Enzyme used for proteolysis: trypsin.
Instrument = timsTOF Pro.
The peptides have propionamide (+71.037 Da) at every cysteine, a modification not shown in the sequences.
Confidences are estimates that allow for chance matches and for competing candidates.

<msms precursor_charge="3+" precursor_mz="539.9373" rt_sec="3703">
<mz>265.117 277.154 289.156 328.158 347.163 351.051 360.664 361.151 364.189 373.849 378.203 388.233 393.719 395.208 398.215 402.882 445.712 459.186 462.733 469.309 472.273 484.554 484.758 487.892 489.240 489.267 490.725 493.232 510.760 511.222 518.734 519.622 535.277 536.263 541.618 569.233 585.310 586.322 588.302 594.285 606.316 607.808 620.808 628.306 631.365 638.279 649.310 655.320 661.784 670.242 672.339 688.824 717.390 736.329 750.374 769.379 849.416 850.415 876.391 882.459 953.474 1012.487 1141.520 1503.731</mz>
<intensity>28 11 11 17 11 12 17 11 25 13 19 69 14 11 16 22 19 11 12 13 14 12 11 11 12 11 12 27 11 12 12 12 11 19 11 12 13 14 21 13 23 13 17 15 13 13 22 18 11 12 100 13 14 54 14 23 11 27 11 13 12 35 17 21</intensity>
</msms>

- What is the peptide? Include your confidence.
  LYTVEYLSNM(ox)VGGR - 99%

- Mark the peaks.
  289.156 (y3), 388.233 (y4), 649.310 (y6), 736.329 (y7), 849.416 (y8), 1012.487 (y9), 1141.520 (y10), 620.808 (y11++), 277.154 (b2), 378.203 (b3), 606.316 (b5), 769.379 (b6), 882.459 (b7), 585.310 (y6-CH4SO), 672.339 (y7-CH4SO), 588.302 (b5-H2O), 361.151 (internal NM(ox)V), 364.189 (internal YTV), 493.232 (internal YTVE)

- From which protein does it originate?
  Bleomycin hydrolase (BLMH, Q13867), residues 283 to 296.

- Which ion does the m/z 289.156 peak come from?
  What appears at m/z 289.156 is y3, namely the last 3 residues (GGR), charge 1+.

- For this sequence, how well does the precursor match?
  Calculation gives m/z 539.9362, hence an error of +2.0 ppm.

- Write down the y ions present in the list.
  y3, y4, y6, y7, y8, y9, y10 and y11.